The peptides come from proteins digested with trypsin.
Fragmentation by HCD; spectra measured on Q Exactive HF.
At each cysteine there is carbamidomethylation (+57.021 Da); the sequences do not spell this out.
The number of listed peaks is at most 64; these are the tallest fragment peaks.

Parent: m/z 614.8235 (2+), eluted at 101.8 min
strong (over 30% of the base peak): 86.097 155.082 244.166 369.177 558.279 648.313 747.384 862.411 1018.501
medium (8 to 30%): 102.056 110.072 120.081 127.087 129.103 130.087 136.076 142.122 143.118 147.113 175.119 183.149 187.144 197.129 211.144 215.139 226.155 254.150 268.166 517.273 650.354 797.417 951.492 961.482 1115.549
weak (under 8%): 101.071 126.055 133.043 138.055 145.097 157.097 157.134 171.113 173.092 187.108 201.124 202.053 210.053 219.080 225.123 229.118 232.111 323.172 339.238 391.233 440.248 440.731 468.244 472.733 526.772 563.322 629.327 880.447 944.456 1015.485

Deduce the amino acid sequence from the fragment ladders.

The neutral mass of the precursor (m/z 614.8235, 2+) is 1227.632 Da.

Starting from water plus a proton (19.018), the y series reads from the C-terminus:
y1 175.119: +156.101 = R
y? 517.273: +342.154 = a gap, left open
y? 648.313: +131.040 = M
y? 747.384: +99.071 = V
y? 862.411: +115.027 = D
y? 961.482: +99.071 = V
y? 1018.501: +57.019 = G
y? 1115.549: +97.048 = P
From the last y ion to the whole peptide (MH+): 113.09 = L/I

Start at 1.007 (a proton) and follow the b series from the N-terminus:
b2 211.144: +210.137 = possibly L/I + P
b3 268.166: +57.022 = G

Putting the steps together: LPGVDVM<342.154>R. This is not a full sequence. Read L as L or I.

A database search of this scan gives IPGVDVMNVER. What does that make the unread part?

- NVE: calculated 342.154, observed 342.154
The peptide's calculated mass is 1227.628 Da.

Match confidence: firm, 99%
Ion assignments:
mz,ion
175.119,y1
517.273,y4
648.313,y5
747.384,y6
862.411,y7
961.482,y8
1018.501,y9
1115.549,y10
558.279,y10²⁺
211.144,b2
268.166,b3
944.456,y8-NH3
472.733,y8-NH3²⁺
563.322,b6-H2O
183.149,a2
127.087,int. PG-CO
129.103,int. GV-CO
155.082,int. PG
157.097,int. GV
201.124,int. VE-CO
229.118,int. VE
254.150,int. PGV
369.177,int. PGVD
468.244,int. PGVDV
86.097,imm. L/I
102.056,imm. E